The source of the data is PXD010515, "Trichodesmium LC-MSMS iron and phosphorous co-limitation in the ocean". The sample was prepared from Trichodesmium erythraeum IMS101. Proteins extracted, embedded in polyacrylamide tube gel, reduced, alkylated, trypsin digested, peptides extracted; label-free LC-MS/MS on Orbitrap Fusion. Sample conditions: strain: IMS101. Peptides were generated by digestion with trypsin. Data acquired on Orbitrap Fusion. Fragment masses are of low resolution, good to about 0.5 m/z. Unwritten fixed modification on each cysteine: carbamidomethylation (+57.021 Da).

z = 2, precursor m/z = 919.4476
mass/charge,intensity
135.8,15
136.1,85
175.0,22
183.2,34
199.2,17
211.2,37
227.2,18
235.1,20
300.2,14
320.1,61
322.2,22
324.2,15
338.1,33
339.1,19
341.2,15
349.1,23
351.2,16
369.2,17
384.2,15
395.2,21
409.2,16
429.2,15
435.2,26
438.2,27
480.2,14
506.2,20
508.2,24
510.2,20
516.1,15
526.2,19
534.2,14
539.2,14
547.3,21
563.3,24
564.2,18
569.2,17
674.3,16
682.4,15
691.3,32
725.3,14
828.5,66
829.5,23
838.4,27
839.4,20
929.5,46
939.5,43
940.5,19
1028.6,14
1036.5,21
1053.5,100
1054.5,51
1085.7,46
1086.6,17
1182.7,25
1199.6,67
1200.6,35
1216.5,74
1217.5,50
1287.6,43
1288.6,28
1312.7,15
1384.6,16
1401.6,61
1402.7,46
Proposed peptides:
1. SSYVNAYNTFQQLFR	very strong, 99%
Mods: none
Molecular formula: C84H120N22O25
Monoisotopic mass: 1836.8795 Da
Precursor mass error: +0.6 ppm
Cleavages seen: 11 of 14
From protein: Glutamate 5-kinase (proB, Q114A6)
Measured neutral mass: 1836.881 Da
Fragment assignments: 322.2 -> y2 +FR; 435.2 -> y3 +L; 563.3 -> y4 +Q; 691.3 -> y5 +Q; 838.4 -> y6 +F; 939.5 -> y7 +T; 1053.5 -> y8 +N; 1216.5 -> y9 +Y; 1287.6 -> y10 +A; 1401.6 -> y11 +N; 338.1 -> b3 +SSY; 674.3 -> y5-NH3; 1036.5 -> y8-NH3; 1384.6 -> y11-NH3; 320.1 -> b3-H2O; 534.2 -> b5-NH3; 409.2 -> a4; 175.0 -> b2 or y1; 136.1 -> immonium Y; 940.5 -> y7 isotope; 1054.5 -> y8 isotope; 1217.5 -> y9 isotope; 1288.6 -> y10 isotope; 1402.7 -> y11 isotope